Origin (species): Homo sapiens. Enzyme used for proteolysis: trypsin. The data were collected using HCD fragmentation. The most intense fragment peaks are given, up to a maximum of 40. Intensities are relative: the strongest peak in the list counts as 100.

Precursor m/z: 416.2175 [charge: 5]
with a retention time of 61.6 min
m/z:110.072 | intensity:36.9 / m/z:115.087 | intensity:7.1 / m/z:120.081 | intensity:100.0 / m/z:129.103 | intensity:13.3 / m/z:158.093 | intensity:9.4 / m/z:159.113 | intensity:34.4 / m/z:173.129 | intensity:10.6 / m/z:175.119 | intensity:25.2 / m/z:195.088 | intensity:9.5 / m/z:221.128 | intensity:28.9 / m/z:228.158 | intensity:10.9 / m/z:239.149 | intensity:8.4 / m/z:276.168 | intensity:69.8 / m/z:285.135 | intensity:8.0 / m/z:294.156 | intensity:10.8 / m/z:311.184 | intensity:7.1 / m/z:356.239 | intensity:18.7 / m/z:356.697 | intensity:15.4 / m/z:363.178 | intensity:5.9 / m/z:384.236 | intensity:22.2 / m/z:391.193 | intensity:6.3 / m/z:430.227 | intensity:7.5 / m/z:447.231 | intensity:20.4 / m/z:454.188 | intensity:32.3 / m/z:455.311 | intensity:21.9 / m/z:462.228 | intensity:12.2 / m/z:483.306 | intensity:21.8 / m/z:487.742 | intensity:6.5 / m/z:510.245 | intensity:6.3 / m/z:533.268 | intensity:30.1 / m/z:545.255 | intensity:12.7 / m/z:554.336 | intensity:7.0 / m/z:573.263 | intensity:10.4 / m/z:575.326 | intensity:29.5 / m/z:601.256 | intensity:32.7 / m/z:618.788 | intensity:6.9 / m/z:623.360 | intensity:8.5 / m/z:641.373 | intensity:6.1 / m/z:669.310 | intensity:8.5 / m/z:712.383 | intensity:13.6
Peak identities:
mz,ion
110.072,immonium H
120.081,b2-17(2+)
158.093,y1-17
175.119,y1
239.149,b2-17
285.135,FH internal
356.239,a4
356.697,y6(2+)
384.236,b4
430.227,y7(2+)
447.231,y4
455.311,a5
483.306,b5
487.742,y8(2+)
545.255,y9(2+)
554.336,b6
575.326,y5
618.788,y10(2+)
623.360,b7-18
641.373,b7
669.310,y11(2+)
712.383,y6
Likeliest peptide: VRGAVASVTFDDFHKNSAR
Confidence: 99%
Chemical formula: C90H141N29O28 | Monoisotopic mass: 2076.0501 Da | Cleavages seen: 13 of 18 | From protein: Major vault protein (MVP, Q14764) | Organism: Homo sapiens | Precursor neutral mass: 2076.051 Da